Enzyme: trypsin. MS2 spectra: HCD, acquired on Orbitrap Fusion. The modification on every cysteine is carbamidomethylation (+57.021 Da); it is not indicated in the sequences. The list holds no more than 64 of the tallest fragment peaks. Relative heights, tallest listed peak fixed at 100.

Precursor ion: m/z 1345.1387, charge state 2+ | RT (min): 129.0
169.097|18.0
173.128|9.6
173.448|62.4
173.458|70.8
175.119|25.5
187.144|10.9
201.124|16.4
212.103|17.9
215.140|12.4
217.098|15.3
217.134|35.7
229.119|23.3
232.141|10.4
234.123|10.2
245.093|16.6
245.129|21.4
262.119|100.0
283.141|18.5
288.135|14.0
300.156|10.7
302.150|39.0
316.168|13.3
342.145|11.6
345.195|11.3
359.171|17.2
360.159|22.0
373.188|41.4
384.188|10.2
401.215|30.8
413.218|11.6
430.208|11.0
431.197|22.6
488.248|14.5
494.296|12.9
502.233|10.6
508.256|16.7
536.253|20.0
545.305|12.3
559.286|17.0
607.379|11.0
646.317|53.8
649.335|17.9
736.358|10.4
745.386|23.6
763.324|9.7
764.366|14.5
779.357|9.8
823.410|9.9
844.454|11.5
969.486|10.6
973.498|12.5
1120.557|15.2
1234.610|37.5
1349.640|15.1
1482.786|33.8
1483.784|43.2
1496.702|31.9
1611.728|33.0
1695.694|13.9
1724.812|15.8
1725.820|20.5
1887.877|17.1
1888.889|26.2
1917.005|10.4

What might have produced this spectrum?
FNPAPFGAYLDFDNFEVVSASPER - firm

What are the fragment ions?
y1 at 175.119, a2 at 234.123, b2-NH3 at 245.093, b2 at 262.119, int(NPA) at 283.141, int(PFG) at 302.150, int(APF) at 316.168, b3-NH3 at 342.145, b3 at 359.171, int(APFG) at 373.188, y3-NH3 at 384.188, y3 at 401.215, int(PAPF) at 413.218, b4 at 430.208, y4 at 488.248, int(PFGAY) at 536.253, y5 at 559.286, y6 at 646.317, int(PFGAYL) at 649.335, y7 at 745.386, y8 at 844.454, y9 at 973.498, y10 at 1120.557, y11 at 1234.610, y12 at 1349.640, y13 at 1496.702, y14 at 1611.728, y15 at 1724.812, y15 M+1 at 1725.820, y16 at 1887.877, y16 M+1 at 1888.889

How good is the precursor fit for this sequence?
Theoretical m/z 1345.1321; mass error +4.9 ppm.

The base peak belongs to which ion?
Ion b2 is the peak at m/z 262.119: the first 2 residues (FN), charge 1+.